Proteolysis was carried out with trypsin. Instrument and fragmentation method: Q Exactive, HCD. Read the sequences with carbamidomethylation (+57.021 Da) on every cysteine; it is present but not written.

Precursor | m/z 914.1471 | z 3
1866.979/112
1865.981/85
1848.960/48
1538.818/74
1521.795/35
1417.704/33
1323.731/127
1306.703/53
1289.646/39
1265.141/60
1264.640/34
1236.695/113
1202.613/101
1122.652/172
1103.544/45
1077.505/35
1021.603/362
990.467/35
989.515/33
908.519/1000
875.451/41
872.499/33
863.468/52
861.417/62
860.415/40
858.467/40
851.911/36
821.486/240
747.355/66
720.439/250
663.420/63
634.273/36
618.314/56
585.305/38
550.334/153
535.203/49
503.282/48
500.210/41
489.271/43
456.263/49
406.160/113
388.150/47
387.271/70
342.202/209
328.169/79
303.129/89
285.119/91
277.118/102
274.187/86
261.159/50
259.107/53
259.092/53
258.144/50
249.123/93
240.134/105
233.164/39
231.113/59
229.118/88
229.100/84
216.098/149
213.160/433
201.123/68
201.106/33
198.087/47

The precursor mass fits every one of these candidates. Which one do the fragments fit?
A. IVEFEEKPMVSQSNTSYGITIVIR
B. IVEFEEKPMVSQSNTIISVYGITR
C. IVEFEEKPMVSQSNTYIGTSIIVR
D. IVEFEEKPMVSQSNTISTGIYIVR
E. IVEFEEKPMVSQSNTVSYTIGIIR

Answer: D

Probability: 99%
Peak identities:
274.187,y2
387.271,y3
550.334,y4
663.420,y5
720.439,y6
821.486,y7
908.519,y8
1021.603,y9
1122.652,y10
1236.695,y11
1323.731,y12
1538.818,y14
1865.981,y17
1264.640,y22²⁺
213.160,b2
342.202,b3
489.271,b4
618.314,b5
747.355,b6
875.451,b7
1103.544,b9
1202.613,b10
1289.646,b11
1417.704,b12
860.415,b15²⁺
1306.703,y12-NH3
1521.795,y14-NH3
1848.960,y17-NH3
851.911,b15-NH3²⁺
198.087,internal-SQ-H2O
201.106,internal-PM-CO
201.123,internal-IS
216.098,internal-SQ
229.100,internal-PM
229.118,internal-VE
240.134,internal-EK-H2O
249.123,internal-EF-CO
258.144,internal-EK
259.092,internal-EE
259.107,internal-EF-H2O
277.118,internal-EF
285.119,internal-SQS-H2O
303.129,internal-SQS
328.169,internal-PMV
388.150,internal-EFE-H2O
406.160,internal-EFE
456.263,internal-KPMV
535.203,internal-EFEE
1265.141,y22²⁺ 13C
1866.979,y17 13C